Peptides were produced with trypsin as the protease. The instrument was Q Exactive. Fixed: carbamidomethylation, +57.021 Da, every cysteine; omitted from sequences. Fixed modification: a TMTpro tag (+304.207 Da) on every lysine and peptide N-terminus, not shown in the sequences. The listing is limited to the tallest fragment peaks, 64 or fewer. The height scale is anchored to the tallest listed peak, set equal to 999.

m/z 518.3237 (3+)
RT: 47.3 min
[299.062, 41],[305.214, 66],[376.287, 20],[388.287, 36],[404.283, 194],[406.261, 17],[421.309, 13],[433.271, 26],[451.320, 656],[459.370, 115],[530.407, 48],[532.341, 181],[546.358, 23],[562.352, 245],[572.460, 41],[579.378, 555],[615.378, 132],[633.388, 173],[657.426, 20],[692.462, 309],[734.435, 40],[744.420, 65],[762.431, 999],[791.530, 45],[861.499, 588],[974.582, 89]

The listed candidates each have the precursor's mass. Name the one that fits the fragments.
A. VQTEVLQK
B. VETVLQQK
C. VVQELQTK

VQTEVLQK, candidate A. Matched b and y ions: 10 for A, 4 for B and 2 for C.

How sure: firm, 99%
Fragment assignments:
- 305.214: tag ion
- 376.287: a1
- 404.283: b1
- 451.320: y1
- 532.341: b2
- 562.352: y2-NH3
- 579.378: y2
- 615.378: b3-H2O
- 633.388: b3
- 692.462: y3
- 734.435: a4
- 744.420: b4-H2O
- 762.431: b4
- 791.530: y4
- 861.499: b5
- 974.582: b6